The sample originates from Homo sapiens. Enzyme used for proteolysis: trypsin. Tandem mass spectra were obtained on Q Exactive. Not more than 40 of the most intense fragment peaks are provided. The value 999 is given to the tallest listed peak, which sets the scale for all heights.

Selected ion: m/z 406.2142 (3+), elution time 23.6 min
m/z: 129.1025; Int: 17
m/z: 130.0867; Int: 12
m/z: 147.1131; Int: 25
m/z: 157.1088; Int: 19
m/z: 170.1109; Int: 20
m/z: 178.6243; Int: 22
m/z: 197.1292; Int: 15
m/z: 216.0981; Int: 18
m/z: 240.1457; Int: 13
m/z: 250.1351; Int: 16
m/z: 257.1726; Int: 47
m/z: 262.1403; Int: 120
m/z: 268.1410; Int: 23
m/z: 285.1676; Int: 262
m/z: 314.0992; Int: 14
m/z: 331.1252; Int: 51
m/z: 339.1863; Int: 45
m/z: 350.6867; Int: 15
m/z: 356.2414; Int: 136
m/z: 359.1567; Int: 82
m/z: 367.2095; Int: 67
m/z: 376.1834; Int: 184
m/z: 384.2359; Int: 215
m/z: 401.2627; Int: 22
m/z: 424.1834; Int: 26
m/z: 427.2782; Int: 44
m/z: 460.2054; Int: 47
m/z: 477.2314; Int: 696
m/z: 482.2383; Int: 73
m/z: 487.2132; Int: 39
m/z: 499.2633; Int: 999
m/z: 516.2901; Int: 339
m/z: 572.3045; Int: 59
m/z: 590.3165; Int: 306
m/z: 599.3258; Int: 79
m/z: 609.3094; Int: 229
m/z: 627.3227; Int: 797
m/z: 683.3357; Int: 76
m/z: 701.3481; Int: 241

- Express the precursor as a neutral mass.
  1215.621 Da, found by subtracting 1.00728 from the m/z and multiplying the difference by 3.

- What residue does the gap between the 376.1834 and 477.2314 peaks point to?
  Delta = 101.0480; match: threonine (T) (residue mass 101.0477).

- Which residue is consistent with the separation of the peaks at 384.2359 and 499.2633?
  Taking the difference yields 115.0274, in agreement with aspartate (D), residue mass 115.0269.

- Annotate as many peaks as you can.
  {"499.2633": "b4+", "627.3227": "b5+", "477.2314": "y4+", "590.3165": "y5+", "285.1676": "b2+", "701.3481": "y6-NH3+", "609.3094": "b5-H2O+", "384.2359": "b3+", "376.1834": "y3+", "356.2414": "a3+", "262.1403": "y2+", "359.1567": "y3-NH3+", "599.3258": "a5+", "482.2383": "b4-NH3+", "367.2095": "b3-NH3+", "572.3045": "y5-H2O+", "331.1252": "internal TND", "257.1726": "a2+", "460.2054": "y4-NH3+", "147.1131": "y1+", "268.1410": "b2-NH3+", "216.0981": "internal TN", "129.1025": "y1-H2O+", "250.1351": "b4++", "350.6867": "y6-H2O++", "130.0867": "y1-NH3+"}

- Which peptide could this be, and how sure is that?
  RQVDQLTNDK
Est. probability: 99%
Close rivals: none in contention

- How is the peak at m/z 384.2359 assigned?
  m/z 384.2359 is assigned as b3+, that is, the first 3 residues (RQV), charge 1+.

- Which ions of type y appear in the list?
  y1, y2, y3, y4 and y5.